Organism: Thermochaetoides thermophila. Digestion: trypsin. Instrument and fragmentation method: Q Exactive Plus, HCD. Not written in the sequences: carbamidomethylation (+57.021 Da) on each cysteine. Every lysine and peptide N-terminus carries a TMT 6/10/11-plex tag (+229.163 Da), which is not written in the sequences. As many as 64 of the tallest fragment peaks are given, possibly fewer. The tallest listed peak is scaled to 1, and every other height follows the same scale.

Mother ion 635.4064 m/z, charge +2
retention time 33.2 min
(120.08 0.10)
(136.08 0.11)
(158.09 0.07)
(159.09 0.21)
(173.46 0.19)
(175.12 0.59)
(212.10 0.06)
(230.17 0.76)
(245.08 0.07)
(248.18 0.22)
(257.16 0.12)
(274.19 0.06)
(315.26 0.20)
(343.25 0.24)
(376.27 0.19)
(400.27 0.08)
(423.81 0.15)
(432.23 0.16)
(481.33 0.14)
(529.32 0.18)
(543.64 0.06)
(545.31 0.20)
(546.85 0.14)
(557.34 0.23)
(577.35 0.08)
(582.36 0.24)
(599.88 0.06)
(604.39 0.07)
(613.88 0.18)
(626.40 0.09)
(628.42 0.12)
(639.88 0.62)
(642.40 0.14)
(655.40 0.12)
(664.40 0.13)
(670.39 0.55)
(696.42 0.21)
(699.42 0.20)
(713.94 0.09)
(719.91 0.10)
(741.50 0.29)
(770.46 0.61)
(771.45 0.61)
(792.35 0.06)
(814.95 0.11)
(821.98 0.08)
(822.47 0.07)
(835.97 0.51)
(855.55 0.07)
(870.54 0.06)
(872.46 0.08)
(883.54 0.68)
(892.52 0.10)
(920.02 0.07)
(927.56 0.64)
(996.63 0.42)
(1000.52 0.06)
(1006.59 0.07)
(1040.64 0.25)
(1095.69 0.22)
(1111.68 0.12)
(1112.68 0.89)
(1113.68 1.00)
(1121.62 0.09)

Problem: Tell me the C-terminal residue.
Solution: Arginine, i.e. R.

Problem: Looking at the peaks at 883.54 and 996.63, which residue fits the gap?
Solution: Spacing 113.09 -> leucine or isoleucine (L/I), residue mass 113.08.

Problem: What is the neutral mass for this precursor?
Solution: (m/z − 1.00728) × 2 = 1268.798 Da.

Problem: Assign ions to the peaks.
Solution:
m/z 175.12: y1 +R
m/z 274.19: y2 +V
m/z 628.42: y6
m/z 741.50: y7 +L
m/z 870.54: y8 +E
m/z 927.56: y9 +G
m/z 343.25: b1 +L
m/z 400.27: b2 +G
m/z 529.32: b3 +E
m/z 642.40: b4 +L
m/z 699.42: b5 +G
m/z 770.46: b6 +A
m/z 883.54: b7 +L
m/z 996.63: b8 +L
m/z 1095.69: b9 +V
m/z 158.09: y1-NH3
m/z 257.16: y2-NH3
m/z 315.26: a1
m/z 855.55: a7
m/z 626.40: precursor-H2O++
m/z 230.17: cleaved tag

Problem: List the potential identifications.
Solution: LGELGALLVR
Estimated probability: 99%

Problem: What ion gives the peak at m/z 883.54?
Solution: At m/z 883.54 the ion is b7, which denotes the first 7 residues (LGELGAL), charge 1+.

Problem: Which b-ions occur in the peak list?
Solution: b1, b2, b3, b4, b5, b6, b7, b8 and b9.